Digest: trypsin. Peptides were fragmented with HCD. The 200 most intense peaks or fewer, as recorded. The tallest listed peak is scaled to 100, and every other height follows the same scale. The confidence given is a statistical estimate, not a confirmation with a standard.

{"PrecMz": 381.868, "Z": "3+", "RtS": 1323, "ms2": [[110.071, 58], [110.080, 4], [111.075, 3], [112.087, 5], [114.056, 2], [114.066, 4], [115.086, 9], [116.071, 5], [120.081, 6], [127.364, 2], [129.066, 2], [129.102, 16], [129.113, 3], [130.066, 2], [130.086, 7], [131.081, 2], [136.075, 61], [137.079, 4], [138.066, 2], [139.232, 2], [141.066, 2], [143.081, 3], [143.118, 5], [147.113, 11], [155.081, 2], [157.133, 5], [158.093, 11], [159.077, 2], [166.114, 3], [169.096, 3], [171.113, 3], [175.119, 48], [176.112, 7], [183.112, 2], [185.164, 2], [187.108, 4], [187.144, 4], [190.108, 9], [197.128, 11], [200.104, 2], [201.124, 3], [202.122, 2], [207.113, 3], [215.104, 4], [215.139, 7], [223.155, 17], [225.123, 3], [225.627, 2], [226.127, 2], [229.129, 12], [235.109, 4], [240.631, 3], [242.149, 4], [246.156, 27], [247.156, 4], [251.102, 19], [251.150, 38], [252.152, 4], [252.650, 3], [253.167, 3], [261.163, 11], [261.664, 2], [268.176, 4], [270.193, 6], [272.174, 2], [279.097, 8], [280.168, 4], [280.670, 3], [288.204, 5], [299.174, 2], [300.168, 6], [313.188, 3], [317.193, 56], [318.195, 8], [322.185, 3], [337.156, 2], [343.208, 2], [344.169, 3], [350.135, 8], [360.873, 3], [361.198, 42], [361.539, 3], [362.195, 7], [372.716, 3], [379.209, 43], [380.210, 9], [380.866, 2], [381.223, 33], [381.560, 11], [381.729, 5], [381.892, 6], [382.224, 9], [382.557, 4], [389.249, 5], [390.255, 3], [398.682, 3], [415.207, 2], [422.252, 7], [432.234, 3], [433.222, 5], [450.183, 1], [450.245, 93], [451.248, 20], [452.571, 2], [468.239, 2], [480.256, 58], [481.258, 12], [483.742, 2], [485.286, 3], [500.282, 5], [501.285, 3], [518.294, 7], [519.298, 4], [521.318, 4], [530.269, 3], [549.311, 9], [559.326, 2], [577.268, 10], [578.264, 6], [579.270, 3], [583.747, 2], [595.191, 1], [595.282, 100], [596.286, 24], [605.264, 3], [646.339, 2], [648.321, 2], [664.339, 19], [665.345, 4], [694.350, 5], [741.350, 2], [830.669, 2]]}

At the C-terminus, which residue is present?
It is arginine (R).

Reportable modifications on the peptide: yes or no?
Nope.

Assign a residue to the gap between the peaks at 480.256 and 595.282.
The difference is 115.026, which corresponds to aspartate (D), residue mass 115.027.

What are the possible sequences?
{"HLQAVDYAAR": "99%"}

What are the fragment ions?
immonium H at 110.071; immonium H M+1 at 111.075; immonium R-NH3 at 112.087; AA-CO internal at 115.086; immonium R at 129.113; immonium Y at 136.075; immonium Y M+1 at 137.079; AA internal at 143.081; AV-CO internal at 143.118; y1-NH3 at 158.093; AV internal at 171.113; y1 at 175.119; VD-CO internal at 187.108; b3^2 at 190.108; QA internal at 200.104; YA-CO internal at 207.113; VD internal at 215.104; a2 at 223.155; y2-NH3 at 229.129; YA internal at 235.109; y4^2 at 240.631; LQ internal at 242.149; y2 at 246.156; y2 M+1 at 247.156; DY-CO internal at 251.102; b2 at 251.150; b2 M+1 at 252.152; DY internal at 279.097; y3-NH3 at 300.168; LQA internal at 313.188; y3 at 317.193; y3 M+1 at 318.195; DYA internal at 350.135; b3-H2O at 361.198; b3 at 379.209; b3 M+1 at 380.210; a4 at 422.252; b4-H2O at 432.234; b4-NH3 at 433.222; b4 at 450.245; b4 M+1 at 451.248; y4 at 480.256; y4 M+1 at 481.258; a5 at 521.318; b5 at 549.311; y5-H2O at 577.268; y5 at 595.282; y5 M+1 at 596.286; b6 at 664.339; b6 M+1 at 665.345; y6 at 694.350

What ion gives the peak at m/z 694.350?
It is y6 at m/z 694.350: the last 6 residues (VDYAAR), charge 1+.

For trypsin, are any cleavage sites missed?
None.